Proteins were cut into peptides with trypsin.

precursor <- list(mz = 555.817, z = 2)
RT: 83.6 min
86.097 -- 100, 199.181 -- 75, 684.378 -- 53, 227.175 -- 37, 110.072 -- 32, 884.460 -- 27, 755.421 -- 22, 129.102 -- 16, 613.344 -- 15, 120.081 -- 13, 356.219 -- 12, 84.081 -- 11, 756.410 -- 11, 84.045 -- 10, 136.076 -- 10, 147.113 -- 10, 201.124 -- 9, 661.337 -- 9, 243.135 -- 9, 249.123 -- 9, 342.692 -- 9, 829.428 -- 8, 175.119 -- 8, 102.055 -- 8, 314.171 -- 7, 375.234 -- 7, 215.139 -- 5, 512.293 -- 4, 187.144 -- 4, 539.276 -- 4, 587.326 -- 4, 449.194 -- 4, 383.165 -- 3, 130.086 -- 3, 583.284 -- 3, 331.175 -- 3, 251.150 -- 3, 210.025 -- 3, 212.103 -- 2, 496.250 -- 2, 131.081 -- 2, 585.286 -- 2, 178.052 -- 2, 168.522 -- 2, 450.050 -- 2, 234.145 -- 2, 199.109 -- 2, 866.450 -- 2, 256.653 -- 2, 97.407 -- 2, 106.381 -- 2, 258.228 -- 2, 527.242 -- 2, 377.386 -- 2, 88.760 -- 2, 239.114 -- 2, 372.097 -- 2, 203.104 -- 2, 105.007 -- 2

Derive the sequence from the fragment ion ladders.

The precursor is at m/z 555.817, its charge is 2+, and its neutral mass is 1109.619 Da.

The y ladder begins at 19.018 (water plus a proton) and is read from the C-terminus:
y1 175.119: +156.101 = R
y 587.326: +412.207 = an unassigned stretch
y 684.378: +97.052 = P
y 755.421: +71.043 = A
y 884.460: +129.039 = E
Interval from the last y ion to the full peptide (MH+): 226.17 = a mass that would fit L/I + L/I

b ladder (N-terminus first), start = proton (1.007):
b2 227.175: +226.168 = a mass that would fit L/I + L/I
b3 356.219: +129.044 = E

Combined: (226.168 Da)EAP(412.207 Da)R. These steps give only the mass of each gap.

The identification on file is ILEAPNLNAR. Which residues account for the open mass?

- IL: calculated 226.168, observed 226.168
- NLNA: calculated 412.207, observed 412.207
Its calculated mass is 1109.619 Da, and the precursor gives 1109.619.

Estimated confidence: secure
Peak annotations: {"y1+ +R": 175.119, "y5+": 587.326, "y6+ +P": 684.378, "y6++": 342.692, "y7+ +A": 755.421, "y8+ +E": 884.460, "b2+ +IL": 227.175, "b3+ +E": 356.219, "y8-H2O+": 866.450, "a2+": 199.181, "int(PN)": 212.103, "int(LE-CO)": 215.139, "int(LE)": 243.135, "int(LEA)": 314.171, "imm E-H2O": 84.045, "imm L/I": 86.097, "imm E": 102.055}
Likely interfering peptide: SGTHLSPEEITHSIR (3+), giving y3+ 375.234, b4+ 383.165, b5+ 496.250, y4+ 512.293, b6+ 583.284, y5+ 613.344